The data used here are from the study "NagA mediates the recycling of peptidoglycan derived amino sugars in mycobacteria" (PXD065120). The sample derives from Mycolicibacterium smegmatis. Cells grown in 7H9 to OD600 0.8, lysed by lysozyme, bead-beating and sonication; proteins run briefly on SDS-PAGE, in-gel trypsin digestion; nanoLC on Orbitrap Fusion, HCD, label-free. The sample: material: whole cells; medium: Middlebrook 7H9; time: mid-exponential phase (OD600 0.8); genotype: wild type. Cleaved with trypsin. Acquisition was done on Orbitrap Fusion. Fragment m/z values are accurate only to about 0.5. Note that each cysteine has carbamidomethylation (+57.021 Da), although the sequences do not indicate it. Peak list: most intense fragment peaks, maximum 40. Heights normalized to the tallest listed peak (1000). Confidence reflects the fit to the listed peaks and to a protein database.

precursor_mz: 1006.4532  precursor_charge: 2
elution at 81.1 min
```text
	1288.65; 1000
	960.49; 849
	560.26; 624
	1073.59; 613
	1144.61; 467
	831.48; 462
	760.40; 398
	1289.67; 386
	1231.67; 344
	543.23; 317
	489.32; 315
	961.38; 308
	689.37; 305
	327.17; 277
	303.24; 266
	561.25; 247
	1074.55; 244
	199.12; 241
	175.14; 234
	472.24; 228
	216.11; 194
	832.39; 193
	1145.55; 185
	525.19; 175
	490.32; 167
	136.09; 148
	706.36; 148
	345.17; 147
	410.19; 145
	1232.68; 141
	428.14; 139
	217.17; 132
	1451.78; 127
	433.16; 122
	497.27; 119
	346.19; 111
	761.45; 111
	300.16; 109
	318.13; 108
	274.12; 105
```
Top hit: AGSETDYGSAIEAAEAWQR
Probability correct: 0.99
Other possibilities: nothing close
Share of listed intensity explained: 88%
Bond coverage: 15 of 18
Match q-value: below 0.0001
Protein's organism: Mycolicibacterium smegmatis
Observed mass: 2010.892 Da
Peaks accounted for: 136.09 = immonium Y, 175.14 = y1, 199.12 = b3-NH3, 216.11 = b3, 303.24 = y2, 327.17 = b4-H2O, 345.17 = b4, 428.14 = b5-H2O, 472.24 = y3-NH3, 489.32 = y3, 543.23 = b6-H2O, 560.26 = y4, 561.25 = b6, 689.37 = y5, 706.36 = b7-H2O, 760.40 = y6, 761.45 = y6 M+1, 831.48 = y7, 832.39 = y7 M+1, 960.49 = y8, 961.38 = y8 M+1, 1073.59 = y9, 1074.55 = y9 M+1, 1144.61 = y10, 1145.55 = y10 M+1, 1231.67 = y11, 1232.68 = y11 M+1, 1288.65 = y12, 1289.67 = y12 M+1, 1451.78 = y13